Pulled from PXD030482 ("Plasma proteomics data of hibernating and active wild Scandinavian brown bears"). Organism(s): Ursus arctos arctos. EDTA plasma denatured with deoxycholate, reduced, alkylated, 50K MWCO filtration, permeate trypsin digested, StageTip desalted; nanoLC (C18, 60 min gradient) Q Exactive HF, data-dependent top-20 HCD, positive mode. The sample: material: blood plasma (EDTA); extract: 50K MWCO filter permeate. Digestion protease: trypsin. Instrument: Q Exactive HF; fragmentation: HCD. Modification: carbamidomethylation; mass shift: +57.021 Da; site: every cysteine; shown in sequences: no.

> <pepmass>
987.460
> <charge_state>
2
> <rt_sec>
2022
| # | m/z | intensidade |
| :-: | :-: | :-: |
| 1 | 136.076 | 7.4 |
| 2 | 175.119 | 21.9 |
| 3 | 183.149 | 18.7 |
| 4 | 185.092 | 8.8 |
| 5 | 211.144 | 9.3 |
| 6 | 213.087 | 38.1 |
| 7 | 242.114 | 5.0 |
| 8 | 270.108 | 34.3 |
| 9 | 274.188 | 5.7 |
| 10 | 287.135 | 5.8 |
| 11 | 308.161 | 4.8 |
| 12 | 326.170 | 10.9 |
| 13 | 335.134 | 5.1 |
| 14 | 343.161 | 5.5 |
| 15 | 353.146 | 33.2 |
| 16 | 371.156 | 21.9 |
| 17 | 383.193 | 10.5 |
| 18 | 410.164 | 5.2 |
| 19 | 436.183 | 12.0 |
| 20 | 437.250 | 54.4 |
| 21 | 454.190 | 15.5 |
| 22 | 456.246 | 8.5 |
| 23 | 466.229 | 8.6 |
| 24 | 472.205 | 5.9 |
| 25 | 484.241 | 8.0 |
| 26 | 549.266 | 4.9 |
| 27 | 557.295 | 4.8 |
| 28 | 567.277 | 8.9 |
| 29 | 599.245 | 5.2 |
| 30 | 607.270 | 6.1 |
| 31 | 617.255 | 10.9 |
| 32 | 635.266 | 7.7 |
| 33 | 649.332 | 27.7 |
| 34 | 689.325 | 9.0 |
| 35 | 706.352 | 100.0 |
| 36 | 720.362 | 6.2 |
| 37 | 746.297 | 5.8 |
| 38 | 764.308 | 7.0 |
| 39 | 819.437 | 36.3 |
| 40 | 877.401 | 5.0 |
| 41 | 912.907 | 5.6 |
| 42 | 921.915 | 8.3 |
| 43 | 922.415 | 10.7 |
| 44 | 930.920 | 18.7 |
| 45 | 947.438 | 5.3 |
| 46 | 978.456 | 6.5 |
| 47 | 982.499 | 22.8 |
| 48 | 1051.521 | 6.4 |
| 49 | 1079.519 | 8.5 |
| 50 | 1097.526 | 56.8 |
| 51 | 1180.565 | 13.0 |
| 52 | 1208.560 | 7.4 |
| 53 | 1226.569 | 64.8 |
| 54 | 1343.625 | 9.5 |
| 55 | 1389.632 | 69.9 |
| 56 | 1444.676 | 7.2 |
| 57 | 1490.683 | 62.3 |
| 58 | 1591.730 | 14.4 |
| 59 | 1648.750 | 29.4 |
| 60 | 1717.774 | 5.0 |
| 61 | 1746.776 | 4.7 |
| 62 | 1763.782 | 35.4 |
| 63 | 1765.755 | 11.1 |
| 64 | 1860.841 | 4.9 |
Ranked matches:
- LPDGTTYES[+27.9949]YLGPDYVR, 0.90
Modifications: formylation on S9 | Molecular formula: C89H128N20O31 | Calculated monoisotopic mass: 1972.9054 Da | Share of listed intensity explained: 82% | Bond coverage: 15 of 16 | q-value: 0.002 | Precursor neutral mass: 1972.905 Da | Residues the ladder does not order: P13-D14
Fragment assignments:
mz,ion
706.352,y6+
1389.632,y11+
1226.569,y10+
1490.683,y12+
1097.526,y9+
437.250,y3+
213.087,internal-PD
819.437,y7+
1763.782,y15+
270.108,internal-PDG
1648.750,y14+
649.332,y5+
982.499,y8+
175.119,y1+
371.156,internal-PDGT
930.920,y16++
183.149,a2+
1591.730,y13+
326.170,b3+
922.415,y16-H2O++ M+1
383.193,b4+
211.144,b2+
689.325,y6-NH3+
567.277,b6-H2O+
185.092,internal-PD-CO
466.229,b5-H2O+
456.246,a5+
1079.519,y9-H2O+
921.915,y16-H2O++
484.241,b5+
635.266,internal-PDGTTY
1208.560,y10-H2O+
136.076,immonium Y
978.456,prec-H2O++
472.205,internal-PDGTT
274.188,y2+
877.401,b8+
1860.841,y16+
549.266,y9++
308.161,b3-H2O+